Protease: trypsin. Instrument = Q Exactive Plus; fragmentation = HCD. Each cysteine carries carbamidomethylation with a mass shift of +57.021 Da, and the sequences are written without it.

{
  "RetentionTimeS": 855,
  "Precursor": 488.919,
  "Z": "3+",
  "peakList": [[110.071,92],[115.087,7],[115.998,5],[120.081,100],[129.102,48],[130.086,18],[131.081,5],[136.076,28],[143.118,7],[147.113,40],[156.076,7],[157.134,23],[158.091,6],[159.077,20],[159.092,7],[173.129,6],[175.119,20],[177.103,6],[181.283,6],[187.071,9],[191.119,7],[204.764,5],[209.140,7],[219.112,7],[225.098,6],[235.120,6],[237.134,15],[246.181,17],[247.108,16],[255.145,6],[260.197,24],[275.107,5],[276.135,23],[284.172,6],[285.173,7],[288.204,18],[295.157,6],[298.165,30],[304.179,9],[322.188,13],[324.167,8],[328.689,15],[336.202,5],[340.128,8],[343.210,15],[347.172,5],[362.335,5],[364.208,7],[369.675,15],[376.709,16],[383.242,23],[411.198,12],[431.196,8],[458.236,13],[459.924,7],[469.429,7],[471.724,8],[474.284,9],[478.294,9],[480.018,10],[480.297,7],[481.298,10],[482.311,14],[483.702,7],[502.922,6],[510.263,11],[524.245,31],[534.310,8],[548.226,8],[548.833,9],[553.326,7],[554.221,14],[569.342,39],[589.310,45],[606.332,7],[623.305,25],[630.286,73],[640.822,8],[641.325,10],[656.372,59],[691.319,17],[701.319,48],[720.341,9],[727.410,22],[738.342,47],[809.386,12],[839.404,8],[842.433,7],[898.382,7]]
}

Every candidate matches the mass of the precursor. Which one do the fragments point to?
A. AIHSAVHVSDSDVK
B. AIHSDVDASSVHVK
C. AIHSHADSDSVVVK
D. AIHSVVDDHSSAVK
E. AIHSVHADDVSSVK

It's B: AIHSDVDASSVHVK. Series b and y, matched ions: 4 for A, 18 for B, 5 for C, 5 for D and 4 for E.

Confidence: secure, 99%
What each peak is: 110.071 [imm(H)], 656.372 [y6], 129.102 [y1-H2O], 738.342 [b7], 147.113 [y1], 569.342 [y5], 524.245 [b5], 623.305 [b6], 383.242 [y3], 157.134 [a2], 727.410 [y7], 130.086 [y1-NH3], 246.181 [y2], 328.689 [y6^2], 369.675 [b7^2], 482.311 [y4], 322.188 [b3], 411.198 [int SSVH], 809.386 [b8], 641.325 [y12^2 13C], 304.179 [b3-H2O], 720.341 [b7-H2O], 640.822 [y12^2], 324.167 [int SVH], 364.208 [y7^2], 285.173 [y5^2], 842.433 [y8], 336.202 [int VHV]